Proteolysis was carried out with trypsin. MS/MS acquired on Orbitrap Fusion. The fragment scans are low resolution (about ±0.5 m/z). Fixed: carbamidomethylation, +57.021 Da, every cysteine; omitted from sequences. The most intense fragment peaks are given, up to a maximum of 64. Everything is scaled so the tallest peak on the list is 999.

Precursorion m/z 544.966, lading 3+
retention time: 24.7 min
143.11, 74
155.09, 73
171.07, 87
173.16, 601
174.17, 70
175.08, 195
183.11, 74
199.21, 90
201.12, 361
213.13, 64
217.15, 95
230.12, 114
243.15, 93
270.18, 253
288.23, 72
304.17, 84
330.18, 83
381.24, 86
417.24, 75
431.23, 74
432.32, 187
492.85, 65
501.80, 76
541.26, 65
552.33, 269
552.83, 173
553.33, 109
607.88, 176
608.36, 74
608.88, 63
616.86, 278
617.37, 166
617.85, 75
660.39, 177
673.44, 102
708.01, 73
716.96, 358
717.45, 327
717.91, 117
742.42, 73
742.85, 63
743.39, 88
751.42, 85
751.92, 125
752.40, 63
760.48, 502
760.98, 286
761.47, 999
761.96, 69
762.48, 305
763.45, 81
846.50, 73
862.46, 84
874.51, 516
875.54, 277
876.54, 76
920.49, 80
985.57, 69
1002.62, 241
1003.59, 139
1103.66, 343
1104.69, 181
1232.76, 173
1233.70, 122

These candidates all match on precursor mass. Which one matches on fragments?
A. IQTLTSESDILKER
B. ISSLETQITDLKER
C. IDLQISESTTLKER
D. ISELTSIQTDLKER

Choose B, ISSLETQITDLKER. For the b and y ions, the match counts are 6 for A, 18 for B, 5 for C and 12 for D.

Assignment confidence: almost certain
Fragment ions: a2 173.16, y1 175.08, b2-H2O 183.11, b2 201.12, b3-H2O 270.18, b3 288.23, y2 304.17, y6^2 381.24, y3 432.32, y8-H2O^2 492.85, y8^2 501.80, y9^2 552.33, y10-H2O^2 607.88, y10^2 616.86, y5 660.39, y11^2 673.44, y12-H2O^2 708.01, y12^2 716.96, b7-NH3 742.42, y6-H2O 743.39, y13-H2O^2 751.42, y13^2 760.48, y6 761.47, y7 874.51, y7 iso1 875.54, y8-NH3 985.57, y8 1002.62, y8 iso1 1003.59, y9 1103.66, y9 iso1 1104.69, y10 1232.76, y10 iso1 1233.70